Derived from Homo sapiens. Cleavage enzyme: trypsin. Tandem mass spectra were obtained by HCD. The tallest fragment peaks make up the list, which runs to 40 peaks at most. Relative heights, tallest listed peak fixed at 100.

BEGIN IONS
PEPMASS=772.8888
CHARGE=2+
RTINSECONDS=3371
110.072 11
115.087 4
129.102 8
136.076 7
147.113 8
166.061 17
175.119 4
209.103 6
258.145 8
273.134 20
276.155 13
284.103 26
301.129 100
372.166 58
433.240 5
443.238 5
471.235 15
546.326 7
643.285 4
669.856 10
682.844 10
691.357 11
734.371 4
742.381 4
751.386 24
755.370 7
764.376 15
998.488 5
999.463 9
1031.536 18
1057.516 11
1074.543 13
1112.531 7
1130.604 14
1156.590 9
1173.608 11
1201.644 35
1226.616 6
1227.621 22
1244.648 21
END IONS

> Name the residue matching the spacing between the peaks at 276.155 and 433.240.
The peaks are 157.085 apart, matching arginine (R) with citrullination with residue mass 157.085.

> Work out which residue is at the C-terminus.
Lysine, written K.

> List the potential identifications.
YHAVGDQLDLR[Deamidated]EK, probable

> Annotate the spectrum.
110.072: immonium H | 129.102: y1-H2O | 136.076: immonium Y | 147.113: y1 | 209.103: internal HA | 258.145: y2-H2O | 273.134: a2 | 276.155: y2 | 301.129: b2 | 372.166: b3 | 433.240: y3 | 443.238: y7-NH3^2 | 471.235: b4 | 546.326: y4 | 643.285: b6 | 682.844: y12-NH3^2 | 691.357: y12^2 | 764.376: prec-NH3^2 | 1057.516: y9-NH3 | 1074.543: y9 | 1112.531: b10 | 1156.590: y10-NH3 | 1173.608: y10 | 1227.621: y11-NH3 | 1244.648: y11

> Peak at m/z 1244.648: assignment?
The identity of the m/z 1244.648 peak is y11: the last 11 residues (AVGDQLDLREK), charge 1+.

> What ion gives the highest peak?
The peak at m/z 301.129 belongs to b2, i.e. the first 2 residues (YH), charge 1+.